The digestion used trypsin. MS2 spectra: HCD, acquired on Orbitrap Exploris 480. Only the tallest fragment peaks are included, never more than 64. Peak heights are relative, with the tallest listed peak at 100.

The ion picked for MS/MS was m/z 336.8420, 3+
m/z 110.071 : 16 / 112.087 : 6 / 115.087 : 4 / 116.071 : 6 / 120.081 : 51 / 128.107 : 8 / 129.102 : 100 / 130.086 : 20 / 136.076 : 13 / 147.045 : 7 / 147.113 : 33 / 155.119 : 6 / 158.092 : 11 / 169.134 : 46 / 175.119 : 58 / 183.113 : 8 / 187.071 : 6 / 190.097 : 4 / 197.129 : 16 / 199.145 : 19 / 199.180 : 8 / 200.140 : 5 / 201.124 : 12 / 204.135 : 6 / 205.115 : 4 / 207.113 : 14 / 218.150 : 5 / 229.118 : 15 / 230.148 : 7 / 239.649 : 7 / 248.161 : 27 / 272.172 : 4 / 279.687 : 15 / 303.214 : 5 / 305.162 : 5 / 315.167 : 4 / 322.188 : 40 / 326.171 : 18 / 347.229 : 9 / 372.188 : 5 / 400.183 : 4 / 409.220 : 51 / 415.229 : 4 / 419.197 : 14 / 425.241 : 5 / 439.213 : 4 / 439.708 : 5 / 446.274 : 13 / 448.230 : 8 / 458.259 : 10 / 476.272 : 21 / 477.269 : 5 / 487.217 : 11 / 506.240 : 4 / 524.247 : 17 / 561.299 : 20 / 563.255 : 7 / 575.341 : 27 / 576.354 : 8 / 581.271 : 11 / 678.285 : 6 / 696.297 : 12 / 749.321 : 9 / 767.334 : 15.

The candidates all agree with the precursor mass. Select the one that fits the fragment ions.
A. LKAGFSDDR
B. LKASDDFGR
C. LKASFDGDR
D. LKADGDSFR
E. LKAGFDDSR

Candidate D. Totals of matched b and y ions: 3 for A, 3 for B, 3 for C, 8 for D and 3 for E.

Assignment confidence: 0.99
Explained peaks:
175.12 → y1+
322.19 → y2+
409.22 → y3+
205.12 → y3++
524.25 → y4+
581.27 → y5+
696.30 → y6+
767.33 → y7+
158.09 → y1-NH3+
305.16 → y2-NH3+
506.24 → y4-H2O+
563.26 → y5-H2O+
678.29 → y6-H2O+
749.32 → y7-H2O+
439.21 → y8-H2O++
439.71 → y8-NH3++
315.17 → int. KAD
372.19 → int. KADG
112.09 → imm(R-NH3)
120.08 → imm(F)